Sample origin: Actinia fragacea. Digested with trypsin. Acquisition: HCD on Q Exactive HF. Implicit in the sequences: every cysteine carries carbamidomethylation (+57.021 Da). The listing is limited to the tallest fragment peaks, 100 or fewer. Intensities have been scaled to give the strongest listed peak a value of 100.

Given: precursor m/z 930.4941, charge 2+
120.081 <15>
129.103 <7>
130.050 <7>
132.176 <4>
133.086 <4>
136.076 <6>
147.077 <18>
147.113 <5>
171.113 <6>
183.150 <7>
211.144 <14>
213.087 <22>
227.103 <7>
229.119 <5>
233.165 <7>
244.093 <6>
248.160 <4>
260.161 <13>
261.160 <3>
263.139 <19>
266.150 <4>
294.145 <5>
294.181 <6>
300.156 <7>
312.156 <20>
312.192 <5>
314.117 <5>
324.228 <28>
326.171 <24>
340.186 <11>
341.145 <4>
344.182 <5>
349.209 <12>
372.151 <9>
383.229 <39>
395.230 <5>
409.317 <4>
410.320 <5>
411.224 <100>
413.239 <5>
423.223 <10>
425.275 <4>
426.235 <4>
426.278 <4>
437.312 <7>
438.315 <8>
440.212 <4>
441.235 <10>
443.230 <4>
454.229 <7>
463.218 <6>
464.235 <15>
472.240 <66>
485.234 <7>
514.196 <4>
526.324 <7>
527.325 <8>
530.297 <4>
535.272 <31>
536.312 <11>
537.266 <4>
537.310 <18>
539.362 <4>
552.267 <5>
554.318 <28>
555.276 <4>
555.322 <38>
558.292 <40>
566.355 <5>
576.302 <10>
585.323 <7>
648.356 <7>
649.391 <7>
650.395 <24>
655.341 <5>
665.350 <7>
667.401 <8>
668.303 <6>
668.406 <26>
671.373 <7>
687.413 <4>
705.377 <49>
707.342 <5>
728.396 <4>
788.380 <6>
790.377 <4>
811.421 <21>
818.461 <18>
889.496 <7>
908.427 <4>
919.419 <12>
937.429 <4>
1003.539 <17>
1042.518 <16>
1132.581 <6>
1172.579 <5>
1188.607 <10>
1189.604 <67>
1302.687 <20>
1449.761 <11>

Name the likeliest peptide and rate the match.
[Gln->pyro-Glu]-QSIVFLGENAIGIADTTK (prob. 0.99)

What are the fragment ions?
| m/z | ion |
|---|---|
| 147.113 | y1 |
| 248.160 | y2 |
| 349.209 | y3 |
| 464.235 | y4 |
| 535.272 | y5 |
| 648.356 | y6 |
| 705.377 | y7 |
| 818.461 | y8 |
| 889.496 | y9 |
| 1003.539 | y10 |
| 1132.581 | y11 |
| 1189.604 | y12 |
| 1302.687 | y13 |
| 1449.761 | y14 |
| 312.156 | b3 |
| 411.224 | b4 |
| 558.292 | b5 |
| 671.373 | b6 |
| 728.396 | b7 |
| 1042.518 | b10 |
| 129.103 | y1-H2O |
| 1172.579 | y12-NH3 |
| 294.145 | b3-H2O |
| 383.229 | a4 |
| 530.297 | a5 |
| 300.156 | internal-LGE |
| 372.151 | internal-GENA |
| 120.081 | imm(F) |